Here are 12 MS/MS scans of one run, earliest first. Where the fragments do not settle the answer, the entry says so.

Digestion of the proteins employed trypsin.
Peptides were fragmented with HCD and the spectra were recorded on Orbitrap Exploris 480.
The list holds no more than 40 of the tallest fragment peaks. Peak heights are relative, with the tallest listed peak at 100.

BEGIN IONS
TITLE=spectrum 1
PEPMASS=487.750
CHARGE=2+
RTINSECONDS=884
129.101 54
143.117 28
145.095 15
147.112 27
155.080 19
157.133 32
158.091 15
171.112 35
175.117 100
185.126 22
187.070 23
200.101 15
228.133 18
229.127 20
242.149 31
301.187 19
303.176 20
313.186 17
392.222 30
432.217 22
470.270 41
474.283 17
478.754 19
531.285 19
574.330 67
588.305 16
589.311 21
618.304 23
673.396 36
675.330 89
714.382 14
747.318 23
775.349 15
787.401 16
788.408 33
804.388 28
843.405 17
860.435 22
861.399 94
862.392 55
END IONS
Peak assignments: 175.117 (y(1) +R); 303.176 (y(3) +GA); 432.217 (y(4) +E); 531.285 (y(5) +V); 675.330 (y(7) +GS); 804.388 (y(8) +E); 861.399 (y(9) +G); 171.112 (b(2) +LG); 158.091 (y(1)-NH3); 229.127 (y(2)-NH3); 143.117 (a(2))
Top candidate: LGEGSVEGAR [95%]
Monoisotopic mass: 973.4829 Da; Share of listed intensity explained: 38%; Backbone bonds with an ion: 7 of 9; Measured neutral mass: 973.485 Da

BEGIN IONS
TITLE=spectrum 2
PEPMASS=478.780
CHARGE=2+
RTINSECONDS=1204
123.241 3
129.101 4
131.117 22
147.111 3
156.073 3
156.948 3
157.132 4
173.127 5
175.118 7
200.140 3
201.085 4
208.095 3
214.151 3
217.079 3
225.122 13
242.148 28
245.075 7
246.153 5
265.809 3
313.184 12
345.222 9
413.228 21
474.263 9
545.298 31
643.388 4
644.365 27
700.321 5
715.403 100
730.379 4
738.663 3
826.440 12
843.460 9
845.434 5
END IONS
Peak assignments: 175.118 (y(1) +R); 246.153 (y(2) +A); 474.263 (y(4) +VE); 644.365 (y(6) +GL); 715.403 (y(7) +A); 843.460 (y(8) +Q); 242.148 (b(2) +LQ); 313.184 (b(3) +A); 826.440 (y(8)-NH3); 413.228 (y(8)-H2O²⁺); 225.122 (b(2)-NH3); 214.151 (a(2)); 201.085 (internal EA)
Top candidate: LQAGLVEAR [95%]
Monoisotopic mass: 955.5451 Da; Share of listed intensity explained: 66%; Backbone bonds with an ion: 6 of 8; Measured neutral mass: 955.545 Da

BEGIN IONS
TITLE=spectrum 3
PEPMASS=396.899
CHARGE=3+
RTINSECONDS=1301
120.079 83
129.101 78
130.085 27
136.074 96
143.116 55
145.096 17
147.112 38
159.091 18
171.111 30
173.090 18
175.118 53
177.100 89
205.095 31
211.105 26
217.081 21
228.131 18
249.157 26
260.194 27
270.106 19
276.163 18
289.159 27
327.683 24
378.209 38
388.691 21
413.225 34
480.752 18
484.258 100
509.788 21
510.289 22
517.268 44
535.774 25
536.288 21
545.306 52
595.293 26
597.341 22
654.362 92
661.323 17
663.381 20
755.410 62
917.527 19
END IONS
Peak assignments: 147.112 (y(1) +K); 260.194 (y(2) +I); 917.527 (y(8)); 509.788 (y(9)²⁺ +T); 545.306 (y(10)²⁺ +A); 171.111 (b(2) +VA); 129.101 (y(1)-H2O); 130.085 (y(1)-NH3); 143.116 (a(2)); 510.289 (y(9)²⁺ M+1)
Top candidate: VATDATKLEIK [90%]
Monoisotopic mass: 1187.6762 Da; Share of listed intensity explained: 25%; Backbone bonds with an ion: 5 of 10; Measured neutral mass: 1187.675 Da

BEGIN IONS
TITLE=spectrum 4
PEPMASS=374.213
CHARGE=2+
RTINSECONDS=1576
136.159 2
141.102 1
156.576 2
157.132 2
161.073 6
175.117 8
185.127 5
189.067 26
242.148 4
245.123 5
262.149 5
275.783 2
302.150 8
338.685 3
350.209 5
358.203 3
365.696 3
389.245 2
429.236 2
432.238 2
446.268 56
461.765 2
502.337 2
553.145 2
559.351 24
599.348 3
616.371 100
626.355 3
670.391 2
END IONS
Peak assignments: 175.117 (y(1) +R); 262.149 (y(2) +S); 446.268 (y(4) +AL); 559.351 (y(5) +L); 616.371 (y(6) +G); 189.067 (b(2) +MG); 302.150 (b(3) +L); 245.123 (y(2)-NH3); 358.203 (y(3)-NH3); 599.348 (y(6)-NH3); 161.073 (a(2)); 365.696 (parent-NH3²⁺); 157.132 (internal LA-CO); 185.127 (internal LA); 242.148 (internal GLA)
Top candidate: MGLALSR [85%]
Monoisotopic mass: 746.4109 Da; Share of listed intensity explained: 90%; Backbone bonds with an ion: 5 of 6; Measured neutral mass: 746.411 Da

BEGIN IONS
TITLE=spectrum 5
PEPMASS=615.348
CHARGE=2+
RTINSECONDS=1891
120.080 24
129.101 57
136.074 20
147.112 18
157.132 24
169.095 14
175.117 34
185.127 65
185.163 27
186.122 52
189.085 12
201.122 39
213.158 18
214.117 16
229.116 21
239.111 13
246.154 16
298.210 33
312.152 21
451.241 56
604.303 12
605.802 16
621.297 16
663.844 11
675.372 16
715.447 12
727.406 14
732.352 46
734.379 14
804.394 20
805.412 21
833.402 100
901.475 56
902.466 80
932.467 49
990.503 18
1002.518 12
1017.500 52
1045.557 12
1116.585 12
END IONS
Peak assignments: 175.117 (y(1) +R); 604.303 (y(6)); 732.352 (y(8) +GA); 833.402 (y(9) +T); 932.467 (y(10) +V); 1045.557 (y(11) +L); 1116.585 (y(12) +A); 185.127 (b(2) +IA); 298.210 (b(3) +L); 157.132 (a(2))
Top candidate: IALVTGADSGIGR [98%]
Monoisotopic mass: 1228.6776 Da; Share of listed intensity explained: 33%; Backbone bonds with an ion: 7 of 12; Measured neutral mass: 1228.681 Da

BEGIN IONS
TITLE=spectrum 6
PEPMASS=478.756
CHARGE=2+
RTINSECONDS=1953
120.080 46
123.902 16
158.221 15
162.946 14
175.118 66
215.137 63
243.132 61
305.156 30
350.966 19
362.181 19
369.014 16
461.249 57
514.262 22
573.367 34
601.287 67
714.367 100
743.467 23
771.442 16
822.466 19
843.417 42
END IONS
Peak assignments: 175.118 (y(1) +R); 514.262 (y(4) +HMA); 601.287 (y(5) +S); 714.367 (y(6) +L); 843.417 (y(7) +E); 243.132 (b(2) +LE); 215.137 (a(2))
Top candidate: LELSHMAR [85%]
Monoisotopic mass: 955.4909 Da; Share of listed intensity explained: 56%; Backbone bonds with an ion: 5 of 7; Measured neutral mass: 955.497 Da

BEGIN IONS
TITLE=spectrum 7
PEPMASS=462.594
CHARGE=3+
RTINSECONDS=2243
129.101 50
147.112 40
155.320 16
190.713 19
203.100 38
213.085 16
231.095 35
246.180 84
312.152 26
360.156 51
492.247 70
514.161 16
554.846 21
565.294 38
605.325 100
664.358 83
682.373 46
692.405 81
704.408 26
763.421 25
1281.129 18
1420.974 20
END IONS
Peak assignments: 147.112 (y(1) +K); 246.180 (y(2) +V); 492.247 (y(4) +MD); 605.325 (y(5) +L); 682.373 (b(6)); 129.101 (y(1)-H2O); 565.294 (b(5)-H2O); 664.358 (b(6)-H2O); 763.421 (b(7)-H2O); 213.085 (internal PD); 312.152 (internal PDV); 360.156 (internal LMD)
Top candidate: ELKPDVVLMDVK [90%]
Monoisotopic mass: 1384.7636 Da; Share of listed intensity explained: 68%; Backbone bonds with an ion: 5 of 11; Measured neutral mass: 1384.760 Da

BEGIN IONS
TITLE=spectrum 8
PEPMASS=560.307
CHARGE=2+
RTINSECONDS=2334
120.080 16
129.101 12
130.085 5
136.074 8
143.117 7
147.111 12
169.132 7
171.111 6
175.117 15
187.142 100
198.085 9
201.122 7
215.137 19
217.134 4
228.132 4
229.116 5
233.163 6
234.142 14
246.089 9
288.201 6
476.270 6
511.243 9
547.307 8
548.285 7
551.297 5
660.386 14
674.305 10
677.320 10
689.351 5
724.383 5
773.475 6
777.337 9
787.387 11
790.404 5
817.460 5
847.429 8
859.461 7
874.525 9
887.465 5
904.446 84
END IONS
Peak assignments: 147.111 (y(1) +K); 476.270 (y(4) +SLE); 547.307 (y(5) +A); 660.386 (y(6) +I); 773.475 (y(7) +L); 874.525 (y(8) +T); 246.089 (b(2) +MN); 129.101 (y(1)-H2O); 130.085 (y(1)-NH3); 551.297 (parent-H2O²⁺)
Top candidate: MNTLIASLEK [90%]
Monoisotopic mass: 1118.6005 Da; Share of listed intensity explained: 17%; Backbone bonds with an ion: 6 of 9; Measured neutral mass: 1118.599 Da

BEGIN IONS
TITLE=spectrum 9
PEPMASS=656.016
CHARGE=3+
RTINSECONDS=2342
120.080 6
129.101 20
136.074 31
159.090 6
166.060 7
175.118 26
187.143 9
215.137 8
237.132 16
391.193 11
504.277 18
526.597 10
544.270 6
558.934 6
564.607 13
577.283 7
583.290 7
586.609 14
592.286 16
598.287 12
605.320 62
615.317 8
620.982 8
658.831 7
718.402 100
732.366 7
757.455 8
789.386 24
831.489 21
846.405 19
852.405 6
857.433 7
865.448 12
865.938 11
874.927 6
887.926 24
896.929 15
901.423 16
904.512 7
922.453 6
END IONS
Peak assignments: 175.118 (y(1) +R); 757.455 (y(7)); 904.512 (y(8) +F); 865.448 (y(16)²⁺); 237.132 (b(2) +VH); 605.320 (y(11)-NH3²⁺); 887.926 (b(17)-NH3²⁺); 120.080 (F immonium)
Top candidate: VHTMTGIGQHFVIDAIAR [60%]
Measured neutral mass: 1965.026 Da
Another precursor seems to contribute: KNVSDGIAHVHASFNNTIITITDR, 4+, precursor 656.60. Ions: 391.193 (y(3)); 504.277 (y(4)); 544.270 (b(5)); 718.402 (y(6)); 831.489 (y(7))

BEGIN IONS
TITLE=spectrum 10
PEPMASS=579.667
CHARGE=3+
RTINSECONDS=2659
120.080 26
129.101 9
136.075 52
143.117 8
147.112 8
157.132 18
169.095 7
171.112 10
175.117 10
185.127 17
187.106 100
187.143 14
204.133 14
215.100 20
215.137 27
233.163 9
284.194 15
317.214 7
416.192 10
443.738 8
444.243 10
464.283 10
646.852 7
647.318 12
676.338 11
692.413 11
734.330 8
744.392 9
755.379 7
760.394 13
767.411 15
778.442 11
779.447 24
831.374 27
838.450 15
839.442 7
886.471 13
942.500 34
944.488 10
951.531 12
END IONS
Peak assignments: 175.117 (y(1) +R); 767.411 (y(7)); 838.450 (y(8) +A); 951.531 (y(9) +L); 646.852 (y(13)²⁺); 185.127 (b(2) +AL); 157.132 (a(2)); 120.080 (F immonium)
Top candidate: ALLFAQAALAGGHEIVR [90%]
Monoisotopic mass: 1735.9733 Da; Share of listed intensity explained: 18%; Backbone bonds with an ion: 6 of 16; Measured neutral mass: 1735.979 Da

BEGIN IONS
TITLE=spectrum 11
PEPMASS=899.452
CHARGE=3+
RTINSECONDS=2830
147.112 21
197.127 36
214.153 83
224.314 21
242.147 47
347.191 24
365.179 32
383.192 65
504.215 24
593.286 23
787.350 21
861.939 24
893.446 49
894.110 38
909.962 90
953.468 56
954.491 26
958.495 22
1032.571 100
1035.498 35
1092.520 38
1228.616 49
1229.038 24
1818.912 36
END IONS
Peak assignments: 147.112 (y(1) +K); 347.191 (y(3) +AE); 1032.571 (y(9)); 1818.912 (y(16)); 909.962 (y(16)²⁺); 953.468 (y(17)²⁺ +S); 1092.520 (y(19)²⁺ +DY); 242.147 (b(2) +QL); 383.192 (b(4)-NH3); 214.153 (a(2)); 893.446 (parent-H2O³⁺)
Top candidate: QLGTLDYSPGFQYGHPLSFQLAEK [90%]
Monoisotopic mass: 2695.3282 Da; Share of listed intensity explained: 62%; Backbone bonds with an ion: 7 of 23; Measured neutral mass: 2695.334 Da

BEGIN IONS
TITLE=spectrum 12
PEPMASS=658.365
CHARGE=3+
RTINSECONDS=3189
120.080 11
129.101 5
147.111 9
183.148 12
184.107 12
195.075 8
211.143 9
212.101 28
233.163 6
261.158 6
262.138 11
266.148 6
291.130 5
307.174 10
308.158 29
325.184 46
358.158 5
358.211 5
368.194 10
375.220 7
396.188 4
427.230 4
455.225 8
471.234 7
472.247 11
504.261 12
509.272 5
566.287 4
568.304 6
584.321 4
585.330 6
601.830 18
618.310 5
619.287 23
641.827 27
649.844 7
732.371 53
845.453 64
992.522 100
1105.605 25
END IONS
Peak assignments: 566.287 (y(4)); 471.234 (b(4)); 584.321 (b(5) +L); 427.230 (b(8)²⁺ +PTA)
Top candidate: AYVHLPTASLQLIYDLR [55%]
Measured neutral mass: 1972.073 Da